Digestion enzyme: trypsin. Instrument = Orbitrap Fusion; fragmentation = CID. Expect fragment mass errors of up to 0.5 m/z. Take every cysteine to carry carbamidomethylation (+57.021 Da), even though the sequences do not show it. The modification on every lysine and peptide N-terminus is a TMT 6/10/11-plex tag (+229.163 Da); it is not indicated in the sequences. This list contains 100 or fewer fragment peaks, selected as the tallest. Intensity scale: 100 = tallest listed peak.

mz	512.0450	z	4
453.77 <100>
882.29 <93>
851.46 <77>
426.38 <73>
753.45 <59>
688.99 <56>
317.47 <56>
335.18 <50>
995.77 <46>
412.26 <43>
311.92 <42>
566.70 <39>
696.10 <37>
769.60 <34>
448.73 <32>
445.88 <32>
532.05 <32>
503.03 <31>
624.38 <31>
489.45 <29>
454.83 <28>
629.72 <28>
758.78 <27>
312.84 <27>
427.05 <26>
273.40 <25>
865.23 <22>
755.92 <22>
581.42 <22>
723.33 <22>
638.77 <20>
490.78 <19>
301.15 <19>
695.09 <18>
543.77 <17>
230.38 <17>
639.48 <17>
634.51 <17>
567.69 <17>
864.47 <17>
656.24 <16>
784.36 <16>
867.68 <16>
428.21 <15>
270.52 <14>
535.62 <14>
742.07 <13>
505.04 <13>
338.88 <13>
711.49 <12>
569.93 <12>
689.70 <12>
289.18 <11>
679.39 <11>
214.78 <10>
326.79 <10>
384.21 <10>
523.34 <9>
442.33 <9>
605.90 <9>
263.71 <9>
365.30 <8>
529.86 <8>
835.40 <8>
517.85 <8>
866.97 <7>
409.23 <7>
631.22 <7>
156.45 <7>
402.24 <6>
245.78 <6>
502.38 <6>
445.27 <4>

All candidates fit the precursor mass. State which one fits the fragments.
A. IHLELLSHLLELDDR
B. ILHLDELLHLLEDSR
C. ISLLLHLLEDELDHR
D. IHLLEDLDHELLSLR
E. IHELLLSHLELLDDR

Answer: C
The b and y ions that match come to 6 for A, 5 for B, 21 for C, 9 for D and 7 for E.

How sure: 99%
Peak labels:
y2 +HR 311.92
y2++ 156.45
y3 +D 427.05
y4++ +L 270.52
y5++ +E 335.18
y6 +D 784.36
y10++ 638.77
y10+++ 426.38
y11++ +L 695.09
b4 656.24
b5 +L 769.60
b6++ +H 453.77
b8++ +LL 566.70
b9++ +E 631.22
b10++ +D 688.99
b11++ +E 753.45
b13++ +LD 867.68
b14+++ +H 624.38
y3-H2O 409.23
a2 402.24